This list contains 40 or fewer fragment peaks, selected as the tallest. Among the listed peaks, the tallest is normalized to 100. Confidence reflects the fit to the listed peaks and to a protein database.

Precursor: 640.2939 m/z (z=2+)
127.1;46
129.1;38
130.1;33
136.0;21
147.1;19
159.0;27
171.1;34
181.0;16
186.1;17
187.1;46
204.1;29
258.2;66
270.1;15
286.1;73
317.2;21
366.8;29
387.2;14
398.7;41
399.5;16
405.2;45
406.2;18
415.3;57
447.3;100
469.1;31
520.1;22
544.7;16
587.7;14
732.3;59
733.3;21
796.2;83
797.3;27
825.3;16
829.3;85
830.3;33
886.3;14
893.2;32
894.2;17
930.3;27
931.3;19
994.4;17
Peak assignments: no ion series assigned
Call: unidentified
Precursor neutral mass: 1278.573 Da

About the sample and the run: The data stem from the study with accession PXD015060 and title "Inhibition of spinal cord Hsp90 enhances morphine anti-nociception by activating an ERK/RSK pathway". The sample was taken from Mus musculus. Sample conditions: material: spinal cord lysate; extract: SDS-PAGE gel slice, in-gel trypsin digest. Instrument used: Orbitrap Fusion Lumos. Fragments were measured at unit resolution, so match them within 0.5 m/z.